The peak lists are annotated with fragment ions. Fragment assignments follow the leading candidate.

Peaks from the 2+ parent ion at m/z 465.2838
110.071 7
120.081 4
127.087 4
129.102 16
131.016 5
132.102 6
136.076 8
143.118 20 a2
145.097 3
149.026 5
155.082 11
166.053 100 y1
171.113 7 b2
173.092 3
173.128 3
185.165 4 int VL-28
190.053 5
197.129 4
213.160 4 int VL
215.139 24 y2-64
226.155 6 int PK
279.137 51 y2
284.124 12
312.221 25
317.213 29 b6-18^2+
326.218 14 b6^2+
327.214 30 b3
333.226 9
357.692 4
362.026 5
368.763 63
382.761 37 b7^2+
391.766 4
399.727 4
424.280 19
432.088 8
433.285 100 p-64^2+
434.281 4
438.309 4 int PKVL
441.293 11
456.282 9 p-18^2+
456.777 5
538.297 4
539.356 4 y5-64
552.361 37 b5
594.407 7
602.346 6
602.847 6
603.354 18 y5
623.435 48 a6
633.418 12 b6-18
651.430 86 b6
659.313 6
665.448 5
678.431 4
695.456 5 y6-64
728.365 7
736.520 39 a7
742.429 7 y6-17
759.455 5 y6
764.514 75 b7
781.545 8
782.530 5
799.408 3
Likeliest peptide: AVRPKVLM[+15.9949] (0.99)
Formula: C41H76N12O10S | Calculated mass: 928.5528 Da | Mass error: +0.3 ppm | Intensity explained: 71% | Cleavages seen: 5 of 7 | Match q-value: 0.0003 | Neutral mass: 928.553 Da

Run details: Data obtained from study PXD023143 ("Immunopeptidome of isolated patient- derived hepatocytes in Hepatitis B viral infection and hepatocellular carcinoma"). The sample analysed here came from Homo sapiens. The workflow contained no protease digestion step. MS2 spectra: HCD, acquired on Orbitrap Fusion Lumos.